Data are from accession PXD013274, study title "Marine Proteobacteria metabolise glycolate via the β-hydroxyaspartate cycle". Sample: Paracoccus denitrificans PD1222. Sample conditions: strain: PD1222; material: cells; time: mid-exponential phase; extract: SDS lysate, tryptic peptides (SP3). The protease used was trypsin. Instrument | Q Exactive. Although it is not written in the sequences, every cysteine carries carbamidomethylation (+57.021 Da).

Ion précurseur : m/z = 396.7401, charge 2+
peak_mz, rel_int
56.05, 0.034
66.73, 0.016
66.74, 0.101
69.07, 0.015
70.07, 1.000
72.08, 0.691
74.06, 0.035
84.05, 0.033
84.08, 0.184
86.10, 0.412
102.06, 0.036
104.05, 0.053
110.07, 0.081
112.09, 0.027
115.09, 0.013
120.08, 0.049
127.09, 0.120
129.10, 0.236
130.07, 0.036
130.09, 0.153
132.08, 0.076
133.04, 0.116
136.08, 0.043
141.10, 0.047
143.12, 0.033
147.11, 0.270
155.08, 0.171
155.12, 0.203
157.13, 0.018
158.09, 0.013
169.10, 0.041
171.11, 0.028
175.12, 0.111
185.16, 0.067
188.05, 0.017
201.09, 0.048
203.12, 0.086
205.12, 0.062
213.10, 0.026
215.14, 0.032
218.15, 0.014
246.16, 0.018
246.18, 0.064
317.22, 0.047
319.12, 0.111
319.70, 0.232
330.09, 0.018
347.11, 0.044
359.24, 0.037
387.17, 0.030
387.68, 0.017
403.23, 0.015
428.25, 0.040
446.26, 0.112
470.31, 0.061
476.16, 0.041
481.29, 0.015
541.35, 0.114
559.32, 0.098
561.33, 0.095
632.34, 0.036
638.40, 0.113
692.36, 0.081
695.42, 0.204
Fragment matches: immonium P at 70.07 | immonium V at 72.08 | immonium R-NH3 at 112.09 | a2 at 127.09 | internal PA-CO at 141.10 | internal AV-CO at 143.12 | b2 at 155.08 | internal PA at 169.10 | internal AV at 171.11 | y2 at 215.14 | y6(2+) at 319.70 | y4 at 470.31 | y5 at 541.35 | y6 at 638.40 | y7 at 695.42
Leading candidate: PGPAVRPV, secure
PTMs: none; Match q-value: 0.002; From protein: Transcriptional regulator, MarR family (Pden_3545, A1B7X1); Position in protein: 156-163; Taxon: Paracoccus denitrificans; Stretches of unproven order: V5-R6, P7-V8